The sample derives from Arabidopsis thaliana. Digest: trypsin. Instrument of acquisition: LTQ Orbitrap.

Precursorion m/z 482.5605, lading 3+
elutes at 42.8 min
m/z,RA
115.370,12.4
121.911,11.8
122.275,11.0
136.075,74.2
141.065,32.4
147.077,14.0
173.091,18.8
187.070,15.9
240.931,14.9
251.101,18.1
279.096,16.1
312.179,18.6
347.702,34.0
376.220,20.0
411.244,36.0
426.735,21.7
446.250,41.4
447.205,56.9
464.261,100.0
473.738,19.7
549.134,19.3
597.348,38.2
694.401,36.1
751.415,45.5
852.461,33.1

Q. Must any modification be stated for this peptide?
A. No, none.

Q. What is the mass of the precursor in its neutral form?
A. From (m/z − 1.00728) × 3 we get 1444.660 Da.

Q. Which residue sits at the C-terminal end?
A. The residue is arginine (R).

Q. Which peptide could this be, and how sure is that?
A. ADYDETGPSVVHR - almost certain

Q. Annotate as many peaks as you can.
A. 136.075 = immonium Y, 187.070 = b2, 251.101 = DY-CO internal, 279.096 = DY internal, 312.179 = y2, 347.702 = y6^2, 376.220 = y7^2, 411.244 = y3, 426.735 = y8^2, 597.348 = y5, 694.401 = y6, 751.415 = y7, 852.461 = y8

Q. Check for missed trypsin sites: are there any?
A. Missed sites: 0.

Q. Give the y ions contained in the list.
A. y2, y3, y5, y6, y7 and y8.